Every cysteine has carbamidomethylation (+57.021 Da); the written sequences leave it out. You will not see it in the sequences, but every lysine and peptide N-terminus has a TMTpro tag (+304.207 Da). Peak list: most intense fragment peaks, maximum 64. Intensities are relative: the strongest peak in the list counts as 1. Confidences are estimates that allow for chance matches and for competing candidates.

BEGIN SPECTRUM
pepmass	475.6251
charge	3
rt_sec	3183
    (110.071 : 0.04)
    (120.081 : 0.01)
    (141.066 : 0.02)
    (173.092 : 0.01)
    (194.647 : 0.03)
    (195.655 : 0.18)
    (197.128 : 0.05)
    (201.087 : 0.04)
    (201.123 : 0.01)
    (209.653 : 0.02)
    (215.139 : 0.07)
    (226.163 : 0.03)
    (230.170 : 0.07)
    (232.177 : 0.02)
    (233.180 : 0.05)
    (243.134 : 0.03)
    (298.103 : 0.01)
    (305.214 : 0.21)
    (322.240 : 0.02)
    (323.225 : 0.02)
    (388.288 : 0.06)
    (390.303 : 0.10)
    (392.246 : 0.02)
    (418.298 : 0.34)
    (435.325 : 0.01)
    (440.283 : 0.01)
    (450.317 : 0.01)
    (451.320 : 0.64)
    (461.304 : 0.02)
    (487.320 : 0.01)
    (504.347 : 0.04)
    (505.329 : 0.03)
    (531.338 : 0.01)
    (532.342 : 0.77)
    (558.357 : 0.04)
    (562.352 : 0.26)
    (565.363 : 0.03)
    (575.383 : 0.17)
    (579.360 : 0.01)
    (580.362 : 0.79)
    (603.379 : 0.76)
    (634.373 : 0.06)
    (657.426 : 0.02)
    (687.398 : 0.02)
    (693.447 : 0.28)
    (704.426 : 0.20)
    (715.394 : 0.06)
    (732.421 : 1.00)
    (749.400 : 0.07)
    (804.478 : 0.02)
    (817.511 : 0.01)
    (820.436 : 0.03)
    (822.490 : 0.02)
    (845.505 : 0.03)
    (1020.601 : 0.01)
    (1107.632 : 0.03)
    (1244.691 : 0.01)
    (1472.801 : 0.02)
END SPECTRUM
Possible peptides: {"INAEIEK": "98%"}
PTMs: only the fixed ones
Precursor error: +0.2 ppm
Matched intensity: 84%
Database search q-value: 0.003
Residues the ladder does not order: none
Peak labels: [(732.421, "b4"), (580.362, "y2"), (532.342, "b2"), (603.379, "b3"), (451.320, "y1"), (418.298, "b1"), (693.447, "y3"), (562.352, "y2-18"), (305.214, "cleaved tag"), (704.426, "a4"), (575.383, "a3"), (390.303, "a1"), (215.139, "int. EI-28"), (715.394, "b4-17"), (201.087, "int. AE"), (504.347, "a2"), (226.163, "y1^2"), (845.505, "b5"), (243.134, "int. EI"), (804.478, "y4-18"), (822.490, "y4"), (173.092, "int. AE-28"), (817.511, "a5")]

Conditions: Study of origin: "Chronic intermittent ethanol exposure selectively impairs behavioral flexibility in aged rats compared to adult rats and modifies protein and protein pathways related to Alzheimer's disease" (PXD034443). Taxon: Rattus norvegicus. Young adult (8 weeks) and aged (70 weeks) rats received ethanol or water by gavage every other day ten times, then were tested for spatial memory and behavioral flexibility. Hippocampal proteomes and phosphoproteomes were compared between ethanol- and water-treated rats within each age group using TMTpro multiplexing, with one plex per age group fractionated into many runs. Conditions of this sample: material: hippocampus; time: aged (70 weeks old at start); tmt mix: ethanol gavage and water gavage rats; fraction: 1. Digestion of the proteins employed trypsin. Mass spectrometer: Q Exactive HF.